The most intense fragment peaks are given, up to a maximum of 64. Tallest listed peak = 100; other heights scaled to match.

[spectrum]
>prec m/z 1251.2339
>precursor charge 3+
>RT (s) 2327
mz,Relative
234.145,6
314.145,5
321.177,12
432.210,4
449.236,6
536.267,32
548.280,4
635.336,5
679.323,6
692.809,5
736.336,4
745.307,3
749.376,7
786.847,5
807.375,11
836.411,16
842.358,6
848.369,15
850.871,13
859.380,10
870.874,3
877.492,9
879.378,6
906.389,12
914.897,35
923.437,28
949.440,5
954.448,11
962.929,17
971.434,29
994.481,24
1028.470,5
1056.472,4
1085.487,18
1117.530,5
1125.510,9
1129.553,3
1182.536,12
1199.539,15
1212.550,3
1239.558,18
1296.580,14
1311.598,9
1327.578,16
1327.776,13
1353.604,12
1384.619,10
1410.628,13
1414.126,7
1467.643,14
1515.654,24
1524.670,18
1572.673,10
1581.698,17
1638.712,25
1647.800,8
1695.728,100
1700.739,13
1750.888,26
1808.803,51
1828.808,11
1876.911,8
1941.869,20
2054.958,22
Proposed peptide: APELHMQFMNQGMGQQILGGGGGGGGGGMASSNVSQSSK with an M+2 precursor (confidence 99%)
Elemental formula: C152H245N49O54S4 | Intensity explained: 86% | Cleavages seen: 33 of 38 | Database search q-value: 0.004 | Protein: Mitochondrial import receptor subunit TOM20-2 (TOM20-2, P82873) | Location: 133-171 | Species: Arabidopsis thaliana | Order not fixed by the main ion series: A1-H5, S38-K39
What each peak is: 1695.728 is y21; 1808.803 is y22; 914.897 is b16²⁺; 536.267 is y5; 971.434 is b17²⁺; 923.437 is y9; 1638.712 is y20; 994.481 is y10; 1515.654 is b13; 2054.958 is b18; 1941.869 is b17; 1524.670 is y18; 1239.558 is y13; 1085.487 is b9; 1581.698 is y19; 962.929 is b17-NH3²⁺; 836.411 is y8; 1327.578 is b11; 1199.539 is b10; 848.369 is y21²⁺; 1296.580 is y14; 1467.643 is y17; 1700.739 is b15; 1410.628 is y16; 850.871 is b15²⁺; 906.389 is b16-NH3²⁺; 321.177 is y3; 1353.604 is y15; 1182.536 is y12; 954.448 is b8; 807.375 is b7; 1828.808 is b16; 1572.673 is b14; 1384.619 is b12; 1125.510 is y11; 1414.126 is b30²⁺; 749.376 is y7; 234.145 is y2; 449.236 is y4; 679.323 is b6; 842.358 is b15-NH3²⁺; 635.336 is y6; 692.809 is b12²⁺; 314.145 is internal GQQ; 786.847 is b14²⁺; 548.280 is b5; 432.210 is y4-NH3

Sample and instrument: The sample analysed here came from Arabidopsis thaliana. The sample: strain: PSB-D; material: cell suspension culture. Digestion enzyme: trypsin. Instrument | Q Exactive.